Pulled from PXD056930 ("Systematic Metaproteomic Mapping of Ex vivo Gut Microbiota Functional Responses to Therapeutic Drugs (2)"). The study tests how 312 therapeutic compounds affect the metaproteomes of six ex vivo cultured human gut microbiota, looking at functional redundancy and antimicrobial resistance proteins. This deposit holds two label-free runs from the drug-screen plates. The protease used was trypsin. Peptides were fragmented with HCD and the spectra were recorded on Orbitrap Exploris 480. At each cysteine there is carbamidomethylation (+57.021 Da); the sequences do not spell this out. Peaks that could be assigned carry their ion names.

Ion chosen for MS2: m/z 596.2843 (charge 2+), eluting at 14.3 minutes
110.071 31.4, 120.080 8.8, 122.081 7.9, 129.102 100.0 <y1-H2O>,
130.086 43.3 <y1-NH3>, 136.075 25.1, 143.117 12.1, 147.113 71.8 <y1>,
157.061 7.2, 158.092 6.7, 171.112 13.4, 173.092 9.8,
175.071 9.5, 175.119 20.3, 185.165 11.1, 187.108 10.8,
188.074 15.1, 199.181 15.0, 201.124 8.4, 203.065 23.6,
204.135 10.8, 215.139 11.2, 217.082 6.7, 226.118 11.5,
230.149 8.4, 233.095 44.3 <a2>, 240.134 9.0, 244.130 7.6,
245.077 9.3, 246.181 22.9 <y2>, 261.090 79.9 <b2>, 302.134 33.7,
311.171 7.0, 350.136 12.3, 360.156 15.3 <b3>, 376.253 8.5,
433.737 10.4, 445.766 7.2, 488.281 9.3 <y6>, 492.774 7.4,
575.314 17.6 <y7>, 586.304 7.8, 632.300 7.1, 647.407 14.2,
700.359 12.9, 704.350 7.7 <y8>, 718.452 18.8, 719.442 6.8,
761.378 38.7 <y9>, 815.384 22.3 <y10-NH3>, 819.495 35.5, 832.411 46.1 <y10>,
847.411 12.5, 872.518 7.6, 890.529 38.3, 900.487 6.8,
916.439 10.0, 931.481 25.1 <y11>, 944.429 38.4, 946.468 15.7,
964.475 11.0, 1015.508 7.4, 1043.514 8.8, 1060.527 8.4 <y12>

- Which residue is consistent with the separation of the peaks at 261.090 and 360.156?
  The separation is 99.066, consistent with valine (V) at residue mass 99.068.

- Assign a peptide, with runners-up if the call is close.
  1. MEVAGESGGGAVK	near certain

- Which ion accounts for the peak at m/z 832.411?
  m/z 832.411 is labelled y10, which refers to the last 10 residues (AGESGGGAVK), charge 1+.

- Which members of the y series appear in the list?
  y1, y2, y6, y7, y8, y9, y10, y11 and y12.

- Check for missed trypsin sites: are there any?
  No missed cleavages.

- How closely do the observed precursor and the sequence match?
  Referenced to the computed m/z of 596.2873, the error is -5.1 ppm.